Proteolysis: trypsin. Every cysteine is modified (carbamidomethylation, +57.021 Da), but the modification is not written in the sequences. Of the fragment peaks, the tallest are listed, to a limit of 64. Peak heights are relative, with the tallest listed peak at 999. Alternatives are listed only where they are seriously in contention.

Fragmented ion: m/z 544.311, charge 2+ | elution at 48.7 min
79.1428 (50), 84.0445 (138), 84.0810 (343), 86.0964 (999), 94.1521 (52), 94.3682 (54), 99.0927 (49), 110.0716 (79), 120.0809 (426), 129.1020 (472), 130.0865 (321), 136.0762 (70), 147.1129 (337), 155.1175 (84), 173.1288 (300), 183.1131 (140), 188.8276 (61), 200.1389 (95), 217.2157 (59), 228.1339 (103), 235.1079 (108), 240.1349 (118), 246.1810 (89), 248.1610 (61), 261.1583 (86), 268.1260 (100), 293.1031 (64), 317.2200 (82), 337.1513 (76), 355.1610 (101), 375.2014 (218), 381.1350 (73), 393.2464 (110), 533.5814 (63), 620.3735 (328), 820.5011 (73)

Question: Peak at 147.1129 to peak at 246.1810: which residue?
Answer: The spacing comes out at 99.0681. That corresponds to valine (V), residue mass 99.0684.

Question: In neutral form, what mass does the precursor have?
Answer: From (m/z − 1.00728) × 2 we get 1086.607 Da.

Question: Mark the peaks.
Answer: 84.0445 a1; 84.0810 immonium K-NH3; 86.0964 immonium L/I; 120.0809 immonium F; 129.1020 y1-H2O; 130.0865 y1-NH3; 147.1129 y1; 200.1389 int(IN-CO); 228.1339 int(IN); 240.1349 a3; 246.1810 y2; 261.1583 int(LF); 268.1260 b3; 337.1513 b4-H2O; 355.1610 b4; 375.2014 int(NLF); 393.2464 y3; 620.3735 y5; 820.5011 y7

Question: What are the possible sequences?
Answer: (pyro)-QGVSINLFVK [high, 99%]

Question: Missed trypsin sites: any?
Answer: Zero.

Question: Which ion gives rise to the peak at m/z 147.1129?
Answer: Ion: y1. m/z: 147.1129. Corresponds to the last residue (K), charge 1+.

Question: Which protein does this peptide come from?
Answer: site-specific DNA-methyltransferase (adenine-specific) (DD776_07450, A0A496J5T8, Helicobacter pylori), residues 645 to 654 (shared; other genes: 18).

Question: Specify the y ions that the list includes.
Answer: y1, y2, y3, y5 and y7.